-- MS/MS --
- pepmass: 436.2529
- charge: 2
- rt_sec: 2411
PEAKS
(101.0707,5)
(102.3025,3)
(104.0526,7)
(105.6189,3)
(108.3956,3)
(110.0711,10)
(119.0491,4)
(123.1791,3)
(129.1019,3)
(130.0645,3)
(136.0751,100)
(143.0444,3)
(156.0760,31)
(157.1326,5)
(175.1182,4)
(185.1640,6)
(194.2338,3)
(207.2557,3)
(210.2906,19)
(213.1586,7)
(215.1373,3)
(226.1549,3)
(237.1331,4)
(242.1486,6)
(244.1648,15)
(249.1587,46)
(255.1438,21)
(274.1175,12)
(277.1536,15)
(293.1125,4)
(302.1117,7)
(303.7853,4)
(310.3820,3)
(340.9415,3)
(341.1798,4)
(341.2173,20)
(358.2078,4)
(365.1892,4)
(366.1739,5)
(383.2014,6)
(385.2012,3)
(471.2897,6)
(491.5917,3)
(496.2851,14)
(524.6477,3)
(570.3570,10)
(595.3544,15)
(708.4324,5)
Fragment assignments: 101.0707 = imm(Q); 110.0711 = imm(H); 136.0751 = imm(Y); 156.0760 = y1; 185.1640 = internal-LV-CO; 213.1586 = internal-LV; 237.1331 = y2-H2O; 242.1486 = internal-LQ; 249.1587 = a2; 255.1438 = y2; 277.1536 = b2; 341.2173 = internal-VLQ; 358.2078 = b3-H2O; 365.1892 = y3-H2O; 366.1739 = y3-NH3; 383.2014 = y3; 471.2897 = b4-H2O; 496.2851 = y4; 595.3544 = y5; 708.4324 = y6
Possible identities:
1. YLVLQVH [99%]
Molecular formula: C42H66N10O10
Calculated monoisotopic mass: 870.4963 Da
Precursor error: -5.8 ppm
Explained intensity: 70%
Backbone bonds with an ion: 6 of 6
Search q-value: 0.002
Observed mass: 870.491 Da
Order not shown by the fragments: none

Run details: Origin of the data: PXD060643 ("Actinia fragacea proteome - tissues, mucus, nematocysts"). The analysed material came from Actinia fragacea. The proteins were cleaved with trypsin. MS2 spectra: HCD, acquired on Q Exactive HF.